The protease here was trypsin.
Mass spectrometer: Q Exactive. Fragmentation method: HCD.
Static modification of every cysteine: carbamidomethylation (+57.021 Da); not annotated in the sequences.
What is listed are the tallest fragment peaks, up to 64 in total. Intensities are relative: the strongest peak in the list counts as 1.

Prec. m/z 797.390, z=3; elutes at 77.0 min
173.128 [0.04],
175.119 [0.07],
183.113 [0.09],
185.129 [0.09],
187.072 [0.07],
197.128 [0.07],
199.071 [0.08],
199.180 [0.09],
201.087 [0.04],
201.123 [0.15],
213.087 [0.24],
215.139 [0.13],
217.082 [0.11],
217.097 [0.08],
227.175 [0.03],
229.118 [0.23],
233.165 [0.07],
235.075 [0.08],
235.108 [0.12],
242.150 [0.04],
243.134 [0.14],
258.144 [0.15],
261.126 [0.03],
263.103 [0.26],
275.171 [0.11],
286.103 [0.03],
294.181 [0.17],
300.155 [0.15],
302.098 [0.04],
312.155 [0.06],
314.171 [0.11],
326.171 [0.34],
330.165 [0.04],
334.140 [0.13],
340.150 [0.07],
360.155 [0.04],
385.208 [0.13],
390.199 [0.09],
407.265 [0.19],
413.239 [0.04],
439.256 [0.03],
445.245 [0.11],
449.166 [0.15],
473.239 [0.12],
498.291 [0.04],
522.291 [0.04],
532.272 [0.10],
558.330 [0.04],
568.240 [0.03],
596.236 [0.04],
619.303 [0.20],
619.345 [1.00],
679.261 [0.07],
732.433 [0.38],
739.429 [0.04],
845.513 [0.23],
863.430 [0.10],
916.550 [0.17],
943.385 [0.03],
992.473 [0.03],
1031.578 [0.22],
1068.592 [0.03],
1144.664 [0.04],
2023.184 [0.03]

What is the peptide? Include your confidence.
FDADFSLM(ox)SSELDALLPDLFK
Estimated probability: 99%

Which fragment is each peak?
int. SL-CO (173.128); int. SL-H2O (183.113); int. AL (185.129); int. DA (187.072); int. SE-H2O (199.071); int. LL-CO (199.180); int. SL (201.123); int. PD (213.087); int. SE (217.082); int. LL (227.175); int. LD (229.118); int. M(ox)S (235.075); a2 (235.108); int. LM(ox) (261.126); b2 (263.103); y2 (294.181); int. LDA (300.155); int. DAD (302.098); int. SEL-H2O (312.155); int. LPD (326.171); int. SEL (330.165); b3 (334.140); y3 (407.265); int. LDAL (413.239); int. LLPD (439.256); b4 (449.166); int. PDLF (473.239); y4 (522.291); a5 (568.240); b5 (596.236); y5 (619.345); y6 (732.433); y7 (845.513); y8 (916.550); b8 (943.385); y9 (1031.578); y10 (1144.664)
Probable co-eluting peptide: LEAAIQLIDTVEVEMLSAADQK/3 at m/z 796.42, with b2 (243.134); y2 (275.171); b3 (314.171); b4 (385.208); y3 (390.199); b5 (498.291); y5 (532.272); y6 (619.303); b7 (739.429); y8 (863.430); y9 (992.473); b10 (1068.592)